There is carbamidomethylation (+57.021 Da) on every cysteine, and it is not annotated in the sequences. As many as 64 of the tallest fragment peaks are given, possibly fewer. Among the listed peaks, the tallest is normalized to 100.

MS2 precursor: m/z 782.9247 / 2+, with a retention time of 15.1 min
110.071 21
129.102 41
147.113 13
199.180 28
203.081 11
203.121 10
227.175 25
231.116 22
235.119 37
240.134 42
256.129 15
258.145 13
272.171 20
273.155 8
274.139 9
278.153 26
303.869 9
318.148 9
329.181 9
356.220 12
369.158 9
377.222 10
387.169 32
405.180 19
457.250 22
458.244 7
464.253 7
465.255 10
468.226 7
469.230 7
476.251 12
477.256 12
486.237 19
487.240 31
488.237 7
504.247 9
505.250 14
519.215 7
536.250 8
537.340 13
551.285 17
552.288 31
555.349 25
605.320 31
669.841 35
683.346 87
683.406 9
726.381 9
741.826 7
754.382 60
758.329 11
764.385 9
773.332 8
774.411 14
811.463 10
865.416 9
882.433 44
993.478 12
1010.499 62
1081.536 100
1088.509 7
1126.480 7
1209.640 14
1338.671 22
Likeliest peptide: LIEKAQQAPEGQPR 99%
Molecular formula: C67H113N21O22
Protein's organism: Homo sapiens
Residues the ladder does not order: P9-E10, G11-Q12, P13-R14
Ion assignments: [(1081.54, "y10"), (683.35, "y6"), (1010.50, "y9"), (754.38, "y7"), (882.43, "y8"), (240.13, "int EK-H2O"), (669.84, "y12++"), (605.32, "y11++"), (199.18, "a2"), (227.18, "b2"), (555.35, "b5"), (457.25, "y4"), (1338.67, "y12"), (272.17, "y2"), (1209.64, "y11"), (774.41, "prec-NH3++"), (537.34, "b5-H2O"), (258.15, "int EK"), (993.48, "y9-NH3"), (356.22, "b3"), (811.46, "b7"), (865.42, "y8-NH3"), (726.38, "y13++"), (683.41, "b6"), (329.18, "int EKA")]

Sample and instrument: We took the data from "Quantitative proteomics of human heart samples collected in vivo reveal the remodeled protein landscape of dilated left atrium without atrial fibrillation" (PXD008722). The biological source of the sample is Homo sapiens. Sample details: material: right atrium biopsy; clinical group: mitral valve regurgitation; fraction: 1. Protease for the digest: trypsin. Tandem mass spectra were obtained on Q Exactive by means of HCD fragmentation.